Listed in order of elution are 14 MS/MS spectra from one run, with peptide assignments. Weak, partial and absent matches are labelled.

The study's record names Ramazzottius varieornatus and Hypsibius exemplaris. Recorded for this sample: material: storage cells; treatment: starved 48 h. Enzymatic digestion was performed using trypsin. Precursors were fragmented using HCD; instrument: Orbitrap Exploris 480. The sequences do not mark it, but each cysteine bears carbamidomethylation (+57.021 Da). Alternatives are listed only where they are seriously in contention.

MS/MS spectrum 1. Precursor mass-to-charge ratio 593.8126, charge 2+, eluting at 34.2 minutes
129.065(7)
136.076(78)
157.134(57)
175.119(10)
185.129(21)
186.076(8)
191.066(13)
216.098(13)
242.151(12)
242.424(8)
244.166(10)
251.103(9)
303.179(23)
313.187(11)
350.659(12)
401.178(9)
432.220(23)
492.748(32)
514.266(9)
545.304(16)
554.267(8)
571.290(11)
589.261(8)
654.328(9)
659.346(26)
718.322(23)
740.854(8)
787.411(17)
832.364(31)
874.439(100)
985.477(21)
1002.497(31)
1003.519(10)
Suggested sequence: ALQSQNIEGAR
Posterior probability: 0.99
Peak identities:
129.065(7) (int. GA)
136.076(78) (unknown)
157.134(57) (a2)
175.119(10) (y1)
185.129(21) (b2)
186.076(8) (unknown)
191.066(13) (unknown)
216.098(13) (int. QS)
242.151(12) (int. LQ)
242.424(8) (unknown)
244.166(10) (unknown)
251.103(9) (unknown)
303.179(23) (y3)
313.187(11) (b3)
350.659(12) (unknown)
401.178(9) (unknown)
432.220(23) (y4)
492.748(32) (y9-H2O++)
514.266(9) (unknown)
545.304(16) (y5)
554.267(8) (unknown)
571.290(11) (unknown)
589.261(8) (unknown)
654.328(9) (unknown)
659.346(26) (y6)
718.322(23) (unknown)
740.854(8) (unknown)
787.411(17) (y7)
832.364(31) (unknown)
874.439(100) (y8)
985.477(21) (y9-NH3)
1002.497(31) (y9)
1003.519(10) (unknown)

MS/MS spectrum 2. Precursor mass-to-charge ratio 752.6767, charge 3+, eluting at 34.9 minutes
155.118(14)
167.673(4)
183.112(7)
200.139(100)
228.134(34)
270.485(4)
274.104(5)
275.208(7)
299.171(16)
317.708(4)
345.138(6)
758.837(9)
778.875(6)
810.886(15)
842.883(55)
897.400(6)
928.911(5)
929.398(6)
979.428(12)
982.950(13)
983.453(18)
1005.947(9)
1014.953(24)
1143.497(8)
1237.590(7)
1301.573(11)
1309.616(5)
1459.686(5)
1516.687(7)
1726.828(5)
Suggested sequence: NIATGDPAGSASATTQEM[Oxidation]M[Oxidation]DKK
Posterior probability: 0.90
Taxon: Ramazzottius varieornatus
Peak identities:
155.118(14) (unknown)
167.673(4) (unknown)
183.112(7) (unknown)
200.139(100) (a2)
228.134(34) (b2)
270.485(4) (unknown)
274.104(5) (int. TGD)
275.208(7) (y2)
299.171(16) (b3)
317.708(4) (unknown)
345.138(6) (int. ATGD)
758.837(9) (y14++)
778.875(6) (unknown)
810.886(15) (y16-CH4SO++)
842.883(55) (y16++)
897.400(6) (unknown)
928.911(5) (y18++)
929.398(6) (unknown)
979.428(12) (y19++)
982.950(13) (y20-CH4SO++)
983.453(18) (y20-CH4SO++ isotope)
1005.947(9) (y20-H2O++)
1014.953(24) (y20++)
1143.497(8) (y9)
1237.590(7) (unknown)
1301.573(11) (y11)
1309.616(5) (unknown)
1459.686(5) (unknown)
1516.687(7) (y14)
1726.828(5) (unknown)

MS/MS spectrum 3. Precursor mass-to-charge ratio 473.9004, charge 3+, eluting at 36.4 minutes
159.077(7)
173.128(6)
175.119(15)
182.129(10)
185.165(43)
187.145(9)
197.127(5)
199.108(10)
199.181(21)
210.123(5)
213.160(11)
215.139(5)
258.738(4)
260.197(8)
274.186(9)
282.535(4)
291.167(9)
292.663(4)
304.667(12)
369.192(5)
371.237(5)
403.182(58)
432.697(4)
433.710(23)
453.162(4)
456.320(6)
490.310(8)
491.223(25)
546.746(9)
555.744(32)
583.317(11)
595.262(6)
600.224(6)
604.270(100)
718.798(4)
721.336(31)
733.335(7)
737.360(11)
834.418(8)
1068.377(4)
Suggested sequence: LVPEDEEYGGRR
Posterior probability: 0.99
Taxon: Ramazzottius varieornatus
Peak identities:
159.077(7) (unknown)
173.128(6) (unknown)
175.119(15) (y1)
182.129(10) (unknown)
185.165(43) (a2)
187.145(9) (unknown)
197.127(5) (int. VP)
199.108(10) (unknown)
199.181(21) (unknown)
210.123(5) (unknown)
213.160(11) (b2)
215.139(5) (unknown)
258.738(4) (unknown)
260.197(8) (unknown)
274.186(9) (unknown)
282.535(4) (unknown)
291.167(9) (unknown)
292.663(4) (unknown)
304.667(12) (y5++)
369.192(5) (y6++)
371.237(5) (unknown)
403.182(58) (y10+++)
432.697(4) (unknown)
433.710(23) (y7++)
453.162(4) (unknown)
456.320(6) (unknown)
490.310(8) (unknown)
491.223(25) (y8++)
546.746(9) (unknown)
555.744(32) (y9++)
583.317(11) (unknown)
595.262(6) (y10-H2O++)
600.224(6) (unknown)
604.270(100) (y10++)
718.798(4) (unknown)
721.336(31) (unknown)
733.335(7) (unknown)
737.360(11) (unknown)
834.418(8) (unknown)
1068.377(4) (unknown)

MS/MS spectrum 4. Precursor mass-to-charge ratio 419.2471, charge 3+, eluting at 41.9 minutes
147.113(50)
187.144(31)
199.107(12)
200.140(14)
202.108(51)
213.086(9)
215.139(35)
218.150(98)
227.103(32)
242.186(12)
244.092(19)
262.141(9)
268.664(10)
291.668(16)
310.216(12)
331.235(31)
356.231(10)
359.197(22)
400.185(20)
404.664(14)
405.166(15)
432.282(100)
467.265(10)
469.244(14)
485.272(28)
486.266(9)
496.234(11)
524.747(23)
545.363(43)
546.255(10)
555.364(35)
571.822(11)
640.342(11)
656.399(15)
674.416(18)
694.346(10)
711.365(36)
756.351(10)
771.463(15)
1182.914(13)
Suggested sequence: LKNEPEITIAK
Posterior probability: 0.99
Taxon: Ramazzottius varieornatus
Peak identities:
147.113(50) (y1)
187.144(31) (int. IT-CO)
199.107(12) (int. EP-CO)
200.140(14) (y2-H2O)
202.108(51) (unknown)
213.086(9) (unknown)
215.139(35) (int. IT)
218.150(98) (y2)
227.103(32) (int. EP)
242.186(12) (b2)
244.092(19) (int. NE)
262.141(9) (unknown)
268.664(10) (unknown)
291.668(16) (b5++)
310.216(12) (unknown)
331.235(31) (y3)
356.231(10) (b3)
359.197(22) (unknown)
400.185(20) (unknown)
404.664(14) (unknown)
405.166(15) (unknown)
432.282(100) (y4)
467.265(10) (b4-H2O)
469.244(14) (int. KNEP)
485.272(28) (b4)
486.266(9) (unknown)
496.234(11) (unknown)
524.747(23) (unknown)
545.363(43) (y5)
546.255(10) (unknown)
555.364(35) (unknown)
571.822(11) (y10++)
640.342(11) (unknown)
656.399(15) (y6-H2O)
674.416(18) (y6)
694.346(10) (b6-NH3)
711.365(36) (b6)
756.351(10) (unknown)
771.463(15) (y7)
1182.914(13) (unknown)

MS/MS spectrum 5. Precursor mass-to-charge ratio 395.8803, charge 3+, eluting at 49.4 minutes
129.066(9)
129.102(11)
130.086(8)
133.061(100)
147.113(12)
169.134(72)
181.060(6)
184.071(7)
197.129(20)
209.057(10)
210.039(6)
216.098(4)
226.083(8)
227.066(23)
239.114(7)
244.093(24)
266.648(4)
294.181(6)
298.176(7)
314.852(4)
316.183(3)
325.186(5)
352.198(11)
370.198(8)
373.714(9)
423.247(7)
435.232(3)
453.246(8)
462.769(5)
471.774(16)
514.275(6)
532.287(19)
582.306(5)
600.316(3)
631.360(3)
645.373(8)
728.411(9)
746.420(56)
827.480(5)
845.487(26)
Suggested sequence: DQPVTLHTFK
Posterior probability: 0.99
Taxon: Ramazzottius varieornatus
Peak identities:
129.066(9) (unknown)
129.102(11) (y1-H2O)
130.086(8) (y1-NH3)
133.061(100) (unknown)
147.113(12) (y1)
169.134(72) (int. PV-CO)
181.060(6) (unknown)
184.071(7) (unknown)
197.129(20) (int. PV)
209.057(10) (unknown)
210.039(6) (unknown)
216.098(4) (a2)
226.083(8) (b2-H2O)
227.066(23) (b2-NH3)
239.114(7) (int. HT)
244.093(24) (b2)
266.648(4) (y4++)
294.181(6) (y2)
298.176(7) (int. PVT)
314.852(4) (y8+++)
316.183(3) (unknown)
325.186(5) (int. QPV)
352.198(11) (int. TLH)
370.198(8) (unknown)
373.714(9) (y6++)
423.247(7) (y7++)
435.232(3) (unknown)
453.246(8) (int. TLHT)
462.769(5) (y8-H2O++)
471.774(16) (y8++)
514.275(6) (y4-H2O)
532.287(19) (y4)
582.306(5) (unknown)
600.316(3) (unknown)
631.360(3) (unknown)
645.373(8) (y5)
728.411(9) (y6-H2O)
746.420(56) (y6)
827.480(5) (y7-H2O)
845.487(26) (y7)

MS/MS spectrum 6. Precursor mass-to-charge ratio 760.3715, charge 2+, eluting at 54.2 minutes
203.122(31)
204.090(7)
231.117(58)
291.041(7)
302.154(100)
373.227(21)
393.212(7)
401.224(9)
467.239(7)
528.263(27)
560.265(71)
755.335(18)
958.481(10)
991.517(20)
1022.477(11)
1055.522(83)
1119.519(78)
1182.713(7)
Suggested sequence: MVAVPPGM[Oxidation]QIDAM[Oxidation]K
Posterior probability: 0.90
Taxon: Ramazzottius varieornatus
Peak identities:
203.122(31) (a2)
204.090(7) (unknown)
231.117(58) (b2)
291.041(7) (unknown)
302.154(100) (b3)
373.227(21) (a4)
393.212(7) (unknown)
401.224(9) (b4)
467.239(7) (unknown)
528.263(27) (y10-CH4SO++)
560.265(71) (y10++)
755.335(18) (unknown)
958.481(10) (unknown)
991.517(20) (unknown)
1022.477(11) (y9)
1055.522(83) (y10-CH4SO)
1119.519(78) (y10)
1182.713(7) (unknown)

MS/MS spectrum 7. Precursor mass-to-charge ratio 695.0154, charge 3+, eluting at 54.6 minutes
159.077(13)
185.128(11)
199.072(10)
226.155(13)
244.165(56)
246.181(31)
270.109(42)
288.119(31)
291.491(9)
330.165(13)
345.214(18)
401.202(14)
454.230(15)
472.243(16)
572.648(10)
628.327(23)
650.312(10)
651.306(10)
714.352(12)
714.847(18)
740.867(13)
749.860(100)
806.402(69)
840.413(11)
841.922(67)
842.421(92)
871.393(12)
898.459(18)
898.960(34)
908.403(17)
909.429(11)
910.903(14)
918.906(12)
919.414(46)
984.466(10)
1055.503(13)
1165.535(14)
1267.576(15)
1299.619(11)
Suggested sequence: ASELAIAQDTSRPDAPDTPK
Posterior probability: 0.99
Taxon: Ramazzottius varieornatus
Peak identities:
159.077(13) (b2)
185.128(11) (int. LA)
199.072(10) (unknown)
226.155(13) (y2-H2O)
244.165(56) (y2)
246.181(31) (unknown)
270.109(42) (b3-H2O)
288.119(31) (b3)
291.491(9) (unknown)
330.165(13) (int. SEL)
345.214(18) (y3)
401.202(14) (b4)
454.230(15) (b5-H2O)
472.243(16) (b5)
572.648(10) (unknown)
628.327(23) (y6)
650.312(10) (y12++)
651.306(10) (unknown)
714.352(12) (unknown)
714.847(18) (unknown)
740.867(13) (unknown)
749.860(100) (y14++)
806.402(69) (y15++)
840.413(11) (y8)
841.922(67) (y16++)
842.421(92) (y16++ isotope)
871.393(12) (unknown)
898.459(18) (y17++)
898.960(34) (y17++ isotope)
908.403(17) (unknown)
909.429(11) (unknown)
910.903(14) (unknown)
918.906(12) (unknown)
919.414(46) (unknown)
984.466(10) (unknown)
1055.503(13) (unknown)
1165.535(14) (unknown)
1267.576(15) (unknown)
1299.619(11) (y12)

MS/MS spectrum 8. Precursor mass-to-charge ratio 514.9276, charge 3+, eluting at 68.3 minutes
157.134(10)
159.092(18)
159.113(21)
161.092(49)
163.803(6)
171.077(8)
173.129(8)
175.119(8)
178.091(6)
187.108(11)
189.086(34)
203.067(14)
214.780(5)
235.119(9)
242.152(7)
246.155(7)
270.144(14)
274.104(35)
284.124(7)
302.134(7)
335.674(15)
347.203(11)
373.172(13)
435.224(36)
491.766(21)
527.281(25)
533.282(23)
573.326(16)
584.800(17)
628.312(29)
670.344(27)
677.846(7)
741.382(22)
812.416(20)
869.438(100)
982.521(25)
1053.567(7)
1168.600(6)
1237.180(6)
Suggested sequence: TSVSDAIGAAHWTAR
Posterior probability: 0.99
Taxon: Ramazzottius varieornatus
Peak identities:
157.134(10) (unknown)
159.092(18) (W immonium)
159.113(21) (int. SV-CO)
161.092(49) (a2)
163.803(6) (unknown)
171.077(8) (b2-H2O)
173.129(8) (unknown)
175.119(8) (y1)
178.091(6) (unknown)
187.108(11) (int. SV)
189.086(34) (b2)
203.067(14) (int. SD)
214.780(5) (unknown)
235.119(9) (unknown)
242.152(7) (int. AIG)
246.155(7) (y2)
270.144(14) (b3-H2O)
274.104(35) (int. SDA)
284.124(7) (int. VSD-H2O)
302.134(7) (int. VSD)
335.674(15) (y5++)
347.203(11) (y3)
373.172(13) (int. VSDA)
435.224(36) (y8++)
491.766(21) (y9++)
527.281(25) (y10++)
533.282(23) (y4)
573.326(16) (unknown)
584.800(17) (y11++)
628.312(29) (y12++)
670.344(27) (y5)
677.846(7) (y13++)
741.382(22) (y6)
812.416(20) (y7)
869.438(100) (y8)
982.521(25) (y9)
1053.567(7) (y10)
1168.600(6) (y11)
1237.180(6) (unknown)

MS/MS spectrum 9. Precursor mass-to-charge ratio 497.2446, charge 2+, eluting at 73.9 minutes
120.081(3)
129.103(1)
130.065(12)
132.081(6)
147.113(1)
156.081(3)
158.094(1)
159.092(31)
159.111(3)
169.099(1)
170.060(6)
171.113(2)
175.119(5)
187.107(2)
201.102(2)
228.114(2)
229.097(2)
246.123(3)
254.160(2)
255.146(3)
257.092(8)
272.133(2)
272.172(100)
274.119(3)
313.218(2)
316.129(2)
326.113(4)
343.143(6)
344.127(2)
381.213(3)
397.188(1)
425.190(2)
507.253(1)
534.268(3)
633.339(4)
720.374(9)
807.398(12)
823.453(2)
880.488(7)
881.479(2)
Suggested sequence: WSSVFDPR
Posterior probability: 0.99
Taxon: Ramazzottius varieornatus
Peak identities:
120.081(3) (F immonium)
129.103(1) (unknown)
130.065(12) (unknown)
132.081(6) (unknown)
147.113(1) (unknown)
156.081(3) (unknown)
158.094(1) (y1-NH3)
159.092(31) (W immonium)
159.111(3) (unknown)
169.099(1) (int. SV-H2O)
170.060(6) (unknown)
171.113(2) (unknown)
175.119(5) (y1)
187.107(2) (int. SV)
201.102(2) (unknown)
228.114(2) (unknown)
229.097(2) (unknown)
246.123(3) (a2)
254.160(2) (y2-H2O)
255.146(3) (y2-NH3)
257.092(8) (unknown)
272.133(2) (unknown)
272.172(100) (y2)
274.119(3) (b2)
313.218(2) (unknown)
316.129(2) (unknown)
326.113(4) (unknown)
343.143(6) (b3-H2O)
344.127(2) (unknown)
381.213(3) (unknown)
397.188(1) (unknown)
425.190(2) (unknown)
507.253(1) (unknown)
534.268(3) (y4)
633.339(4) (y5)
720.374(9) (y6)
807.398(12) (y7)
823.453(2) (unknown)
880.488(7) (unknown)
881.479(2) (unknown)

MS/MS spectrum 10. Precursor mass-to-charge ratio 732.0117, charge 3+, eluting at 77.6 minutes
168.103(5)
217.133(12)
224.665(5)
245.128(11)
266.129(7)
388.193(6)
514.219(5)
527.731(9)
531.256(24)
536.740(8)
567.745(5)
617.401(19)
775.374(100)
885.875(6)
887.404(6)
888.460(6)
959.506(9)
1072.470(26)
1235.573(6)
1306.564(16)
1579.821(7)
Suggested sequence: TVHYGEEAQGYAIPFPGSDR
Posterior probability: 0.90
Taxon: Ramazzottius varieornatus
Peak identities:
168.103(5) (unknown)
217.133(12) (int. PF-CO)
224.665(5) (unknown)
245.128(11) (int. PF)
266.129(7) (y5++)
388.193(6) (y7++)
514.219(5) (y5-NH3)
527.731(9) (b10-H2O++)
531.256(24) (y5)
536.740(8) (b10++)
567.745(5) (unknown)
617.401(19) (unknown)
775.374(100) (y7)
885.875(6) (unknown)
887.404(6) (b8)
888.460(6) (y8)
959.506(9) (y9)
1072.470(26) (b10)
1235.573(6) (unknown)
1306.564(16) (b12)
1579.821(7) (unknown)

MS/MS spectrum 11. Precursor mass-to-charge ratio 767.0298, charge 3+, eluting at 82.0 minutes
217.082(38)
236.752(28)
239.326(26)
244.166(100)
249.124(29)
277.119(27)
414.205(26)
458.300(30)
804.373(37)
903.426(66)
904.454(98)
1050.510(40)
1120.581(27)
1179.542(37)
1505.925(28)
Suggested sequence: YLEGHGFVFESETDTETIPK
Posterior probability: 0.90
Taxon: Ramazzottius varieornatus
Peak identities:
217.082(38) (int. ES)
236.752(28) (unknown)
239.326(26) (unknown)
244.166(100) (y2)
249.124(29) (int. FE-CO)
277.119(27) (int. FE)
414.205(26) (unknown)
458.300(30) (y4)
804.373(37) (b7)
903.426(66) (b8)
904.454(98) (y8)
1050.510(40) (b9)
1120.581(27) (unknown)
1179.542(37) (b10)
1505.925(28) (unknown)

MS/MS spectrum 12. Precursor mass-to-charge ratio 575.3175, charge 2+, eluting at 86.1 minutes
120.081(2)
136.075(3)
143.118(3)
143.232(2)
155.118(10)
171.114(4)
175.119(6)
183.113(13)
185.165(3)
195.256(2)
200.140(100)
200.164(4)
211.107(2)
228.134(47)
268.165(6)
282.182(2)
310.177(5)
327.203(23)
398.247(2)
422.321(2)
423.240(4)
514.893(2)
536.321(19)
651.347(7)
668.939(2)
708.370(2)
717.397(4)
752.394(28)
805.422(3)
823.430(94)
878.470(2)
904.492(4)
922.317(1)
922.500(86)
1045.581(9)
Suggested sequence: NLVATDLFTR
Posterior probability: 0.99
Taxon: Ramazzottius varieornatus
Peak identities:
120.081(2) (F immonium)
136.075(3) (unknown)
143.118(3) (int. VA-CO)
143.232(2) (unknown)
155.118(10) (unknown)
171.114(4) (int. VA)
175.119(6) (y1)
183.113(13) (unknown)
185.165(3) (unknown)
195.256(2) (unknown)
200.140(100) (a2)
200.164(4) (unknown)
211.107(2) (b2-NH3)
228.134(47) (b2)
268.165(6) (unknown)
282.182(2) (unknown)
310.177(5) (b3-NH3)
327.203(23) (b3)
398.247(2) (unknown)
422.321(2) (unknown)
423.240(4) (y3)
514.893(2) (unknown)
536.321(19) (y4)
651.347(7) (y5)
668.939(2) (unknown)
708.370(2) (unknown)
717.397(4) (unknown)
752.394(28) (y6)
805.422(3) (y7-H2O)
823.430(94) (y7)
878.470(2) (unknown)
904.492(4) (y8-H2O)
922.317(1) (unknown)
922.500(86) (y8)
1045.581(9) (unknown)

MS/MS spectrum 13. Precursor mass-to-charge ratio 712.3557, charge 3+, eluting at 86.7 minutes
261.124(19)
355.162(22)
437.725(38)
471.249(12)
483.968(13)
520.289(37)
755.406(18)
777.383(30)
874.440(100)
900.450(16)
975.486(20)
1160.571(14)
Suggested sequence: YPIPGQVYGGQTPGAEPFTR
Posterior probability: 0.90
Taxon: Ramazzottius varieornatus
Peak identities:
261.124(19) (b2)
355.162(22) (int. PGAE)
437.725(38) (y8++)
471.249(12) (unknown)
483.968(13) (unknown)
520.289(37) (y4)
755.406(18) (b7)
777.383(30) (y7)
874.440(100) (y8)
900.450(16) (b8-H2O)
975.486(20) (b9)
1160.571(14) (b11)

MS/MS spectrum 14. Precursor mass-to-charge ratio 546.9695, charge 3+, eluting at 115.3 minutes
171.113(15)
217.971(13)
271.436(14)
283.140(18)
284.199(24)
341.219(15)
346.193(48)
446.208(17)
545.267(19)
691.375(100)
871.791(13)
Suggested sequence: GLLAVIYSMPGQYVK
Posterior probability: 0.60
Peak identities:
171.113(15) (b2)
217.971(13) (unknown)
271.436(14) (unknown)
283.140(18) (int. PGQ)
284.199(24) (b3)
341.219(15) (unknown)
346.193(48) (y6++)
446.208(17) (unknown)
545.267(19) (unknown)
691.375(100) (y6)
871.791(13) (unknown)